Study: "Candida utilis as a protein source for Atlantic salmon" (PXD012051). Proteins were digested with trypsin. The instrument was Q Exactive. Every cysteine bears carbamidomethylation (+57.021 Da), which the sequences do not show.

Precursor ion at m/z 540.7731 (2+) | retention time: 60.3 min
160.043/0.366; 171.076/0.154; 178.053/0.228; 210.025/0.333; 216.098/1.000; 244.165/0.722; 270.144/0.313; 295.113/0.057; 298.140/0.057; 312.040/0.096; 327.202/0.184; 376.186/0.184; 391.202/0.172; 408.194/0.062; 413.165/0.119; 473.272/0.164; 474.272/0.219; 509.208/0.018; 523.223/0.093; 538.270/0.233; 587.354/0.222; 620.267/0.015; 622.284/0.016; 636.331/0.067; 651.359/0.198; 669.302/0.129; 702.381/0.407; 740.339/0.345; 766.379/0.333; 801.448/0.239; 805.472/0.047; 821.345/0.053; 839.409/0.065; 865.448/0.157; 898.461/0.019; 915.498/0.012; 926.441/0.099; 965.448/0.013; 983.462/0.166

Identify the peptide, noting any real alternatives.
- TNVDIFM[+15.9949]PK 0.99

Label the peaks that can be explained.
216.098 = b2, 244.165 = y2, 295.113 = int FM[+15.9949], 298.140 = b3-NH3, 327.202 = y3-CH4SO, 376.186 = int DIF, 391.202 = y3, 408.194 = int IFM[+15.9949], 413.165 = b4-NH3, 474.272 = y4-CH4SO, 523.223 = int DIFM[+15.9949], 538.270 = y4, 587.354 = y5-CH4SO, 651.359 = y5, 702.381 = y6-CH4SO, 766.379 = y6, 801.448 = y7-CH4SO, 865.448 = y7, 915.498 = y8-CH4SO
Probably mixed in: VGSVAESMFR/2 at m/z 541.77, with 669.302 = y5, 740.339 = y6, 839.409 = y7, 926.441 = y8, 983.462 = y9